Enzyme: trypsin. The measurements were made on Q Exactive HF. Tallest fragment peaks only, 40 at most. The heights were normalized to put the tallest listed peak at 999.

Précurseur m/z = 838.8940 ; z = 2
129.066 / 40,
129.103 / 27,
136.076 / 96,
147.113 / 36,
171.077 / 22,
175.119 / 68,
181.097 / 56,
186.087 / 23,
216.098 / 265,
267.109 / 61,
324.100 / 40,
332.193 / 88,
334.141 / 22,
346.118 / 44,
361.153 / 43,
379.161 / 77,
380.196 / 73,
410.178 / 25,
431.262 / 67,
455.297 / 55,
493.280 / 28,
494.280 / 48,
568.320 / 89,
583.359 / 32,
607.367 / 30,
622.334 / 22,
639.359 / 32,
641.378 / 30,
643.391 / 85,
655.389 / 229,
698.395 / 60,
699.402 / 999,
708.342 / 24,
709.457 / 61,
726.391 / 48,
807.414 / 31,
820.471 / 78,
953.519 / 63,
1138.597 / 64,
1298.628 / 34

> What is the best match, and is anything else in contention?
* TNYC[+57.0215]GQLNSAHVGQK | 0.99

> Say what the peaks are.
129.103,y1-18
136.076,Y immonium
147.113,y1
216.098,b2
332.193,y3
346.118,internal-C[+57.0215]GQ
361.153,b3-18
379.161,b3
410.178,internal-NSAH
431.262,y4
568.320,y5
622.334,y6-17
639.359,y6
726.391,y7
953.519,y9
1138.597,y11
1298.628,y12

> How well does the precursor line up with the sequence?
The deviation from the calculated m/z of 838.8941 is -0.1 ppm.